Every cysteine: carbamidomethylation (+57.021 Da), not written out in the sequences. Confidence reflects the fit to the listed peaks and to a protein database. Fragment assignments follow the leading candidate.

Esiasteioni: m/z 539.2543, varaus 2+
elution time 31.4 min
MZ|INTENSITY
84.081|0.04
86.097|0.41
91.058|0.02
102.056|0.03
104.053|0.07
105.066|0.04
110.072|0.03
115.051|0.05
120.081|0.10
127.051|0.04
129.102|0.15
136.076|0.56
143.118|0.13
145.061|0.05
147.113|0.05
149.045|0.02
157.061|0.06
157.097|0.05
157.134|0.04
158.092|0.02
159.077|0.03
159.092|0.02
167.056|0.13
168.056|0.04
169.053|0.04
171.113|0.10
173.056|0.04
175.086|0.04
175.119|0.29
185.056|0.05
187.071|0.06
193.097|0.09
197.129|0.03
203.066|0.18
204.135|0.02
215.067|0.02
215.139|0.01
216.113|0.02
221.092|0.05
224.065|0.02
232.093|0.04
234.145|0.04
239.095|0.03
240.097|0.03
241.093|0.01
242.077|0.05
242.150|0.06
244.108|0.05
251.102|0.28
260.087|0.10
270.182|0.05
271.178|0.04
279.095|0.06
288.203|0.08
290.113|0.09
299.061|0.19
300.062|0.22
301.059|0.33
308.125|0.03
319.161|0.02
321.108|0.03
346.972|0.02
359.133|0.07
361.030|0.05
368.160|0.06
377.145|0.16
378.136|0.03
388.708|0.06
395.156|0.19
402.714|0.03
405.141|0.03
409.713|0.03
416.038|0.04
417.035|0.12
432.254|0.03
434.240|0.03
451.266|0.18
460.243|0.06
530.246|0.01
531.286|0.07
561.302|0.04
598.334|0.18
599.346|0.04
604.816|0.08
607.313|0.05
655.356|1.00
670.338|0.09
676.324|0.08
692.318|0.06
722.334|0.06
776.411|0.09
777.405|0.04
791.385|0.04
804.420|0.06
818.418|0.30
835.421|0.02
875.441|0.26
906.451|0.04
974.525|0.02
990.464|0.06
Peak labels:
mz,ion
175.119,y1
288.203,y2
451.266,y3
598.334,y4
655.356,y5
818.418,y6
409.713,y6^2
875.441,y7
990.464,y8
203.066,b2
260.087,b3
158.092,y1-NH3
271.178,y2-NH3
434.240,y3-NH3
185.056,b2-H2O
242.077,b3-H2O
405.141,b4-H2O
232.093,a3
530.246,prec-H2O^2
145.061,int(N(deam)G-CO)
173.056,int(N(deam)G)
193.097,int(GY-CO)
221.092,int(GY)
368.160,int(YGF)
86.097,immonium L/I
120.081,immonium F
136.076,immonium Y
Best match: SN(deam)GYGFYLR
P(correct): 0.99
Mods: deamidation on N2 | Formula: C50H68N12O15 | Share of listed intensity explained: 48% | Order not shown by the fragments: none

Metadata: The sample originates from Homo sapiens. Recorded for this sample: run type: fraction series; strain: Hep3B; material: cells; health: hepatocellular carcinoma; method: Q Exactive, data-dependent LC-MS/MS; fraction: fraction 3. Peptides were fragmented with HCD.